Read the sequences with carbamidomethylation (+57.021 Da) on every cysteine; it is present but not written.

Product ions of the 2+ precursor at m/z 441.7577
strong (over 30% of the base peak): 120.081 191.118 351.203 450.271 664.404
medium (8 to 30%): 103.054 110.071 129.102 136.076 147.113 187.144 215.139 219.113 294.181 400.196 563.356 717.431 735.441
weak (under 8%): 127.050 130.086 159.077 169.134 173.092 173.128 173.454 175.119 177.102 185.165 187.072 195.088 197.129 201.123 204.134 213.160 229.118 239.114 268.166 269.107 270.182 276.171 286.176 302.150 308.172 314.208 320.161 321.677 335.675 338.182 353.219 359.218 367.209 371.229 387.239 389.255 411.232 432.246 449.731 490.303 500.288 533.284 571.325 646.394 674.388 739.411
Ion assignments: 147.11 is y1 | 294.18 is y2 | 351.20 is y3 | 450.27 is y4 | 563.36 is y5 | 664.40 is y6 | 735.44 is y7 | 219.11 is b2 | 320.16 is b3 | 129.10 is y1-H2O | 130.09 is y1-NH3 | 276.17 is y2-H2O | 646.39 is y6-H2O | 717.43 is y7-H2O | 359.22 is y7-H2O^2+ | 302.15 is b3-H2O | 571.33 is b6-H2O | 191.12 is a2 | 173.09 is AT internal | 185.17 is IV-CO internal | 187.14 is TI-CO internal | 197.13 is TI-H2O internal | 213.16 is IV internal | 215.14 is TI internal | 268.17 is ATI-H2O internal | 270.18 is IVG internal | 286.18 is ATI internal | 314.21 is TIV internal | 371.23 is TIVG internal | 120.08 is immonium F
Peptide call: FATIVGFK - confident
Theoretical neutral mass: 881.5011 Da
Precursor mass error: -0.3 ppm
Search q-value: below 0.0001
From protein: Probable endonuclease 4 (nfo, A0AA86AL16)
Protein positions: 203-210
Observed mass: 881.501 Da
Residues whose order the peaks leave open: none

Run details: The study's record names Sulfurospirillum multivorans and Sulfurospirillum cavolei NBRC 109482. Sample conditions: material: cells; extract: crude extract, short SDS gel cleanup. Proteins were digested with trypsin. Peptides were fragmented with HCD and the spectra were recorded on Orbitrap Fusion.